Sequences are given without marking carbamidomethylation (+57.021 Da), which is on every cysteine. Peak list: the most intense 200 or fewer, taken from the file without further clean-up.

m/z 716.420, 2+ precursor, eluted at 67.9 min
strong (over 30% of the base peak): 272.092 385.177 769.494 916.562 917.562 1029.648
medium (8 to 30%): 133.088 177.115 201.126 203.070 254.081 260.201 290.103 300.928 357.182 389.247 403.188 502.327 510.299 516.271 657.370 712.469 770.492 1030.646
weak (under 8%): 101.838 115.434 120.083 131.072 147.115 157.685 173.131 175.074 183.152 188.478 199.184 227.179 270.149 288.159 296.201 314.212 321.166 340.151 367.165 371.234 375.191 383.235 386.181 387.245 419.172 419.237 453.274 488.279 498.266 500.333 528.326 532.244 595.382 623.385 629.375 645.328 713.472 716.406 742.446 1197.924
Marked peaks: {"147.115": "y1", "260.201": "y2", "389.247": "y3", "502.327": "y4", "712.469": "y6", "769.494": "y7", "916.562": "y8", "1029.648": "y9", "203.070": "b2", "290.103": "b3", "403.188": "b4", "516.271": "b5", "371.234": "y3-H2O", "272.092": "b3-H2O", "385.177": "b4-H2O", "498.266": "b5-H2O", "645.328": "b6-H2O", "175.074": "a2", "375.191": "a4", "488.279": "a5", "173.131": "internal SL-CO", "199.184": "internal LL-CO", "201.126": "internal SL", "227.179": "internal LL", "270.149": "internal SSL-H2O", "288.159": "internal SSL", "296.201": "internal SLL-H2O", "314.212": "internal SLL", "453.274": "internal PLLE", "120.083": "imm(F)", "386.181": "b4-H2O isotope", "713.472": "y6 isotope", "770.492": "y7 isotope", "917.562": "y8 isotope", "1030.646": "y9 isotope"}
Interpretation: DSSLLFGPLLEIK
Confidence: 0.99
Modifications: none | Chemical formula: C67H110N14O20 | Theoretical neutral mass: 1430.8021 Da | Explained intensity: 77% | Backbone bonds with an ion: 10 of 12 | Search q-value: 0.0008 | Observed mass: 1430.825 Da

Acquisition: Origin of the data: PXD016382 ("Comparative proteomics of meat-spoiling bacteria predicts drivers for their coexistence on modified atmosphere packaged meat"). Conditions of this sample: material: bacterial cells; medium: meat simulation medium; time: exponential growth phase. The proteins had been digested by trypsin. The instrument in this experiment was Q Exactive HF-X; ions were fragmented by HCD.